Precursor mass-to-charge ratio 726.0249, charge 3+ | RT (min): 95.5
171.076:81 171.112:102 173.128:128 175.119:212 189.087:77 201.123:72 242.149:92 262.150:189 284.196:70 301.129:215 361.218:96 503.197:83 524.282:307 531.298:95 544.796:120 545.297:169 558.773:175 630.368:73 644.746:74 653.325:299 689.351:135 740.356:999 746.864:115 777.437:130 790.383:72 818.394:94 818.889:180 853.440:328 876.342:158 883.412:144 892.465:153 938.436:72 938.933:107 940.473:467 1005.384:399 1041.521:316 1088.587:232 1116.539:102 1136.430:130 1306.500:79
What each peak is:
y1 +R 175.119
y4 +NNK 531.298
y5 +V 630.368
y6 +F 777.437
y7 +D 892.465
y9 +PV 1088.587
y9 2+ 544.796
y12 2+ +N[Deamidated]SS 689.351
y15 2+ +GSN 818.394
b2 +LG 171.112
b3 +L 284.196
y17-NH3 2+ 938.436
y15 2+ 13C 818.889
y17-NH3 2+ 13C 938.933
Proposed peptide: LGLQEGSNN[Deamidated]SSPVDFVNNKR
Posterior probability: 65%
Also possible: LGLQEGSN[Deamidated]NSSPVDFVNNKR (30%)
Measured neutral mass: 2175.053 Da

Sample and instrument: Species listed for the study: Homo sapiens and Mus musculus. Proteins were subjected to digestion with trypsin. Measurements were performed with Q Exactive as the instrument.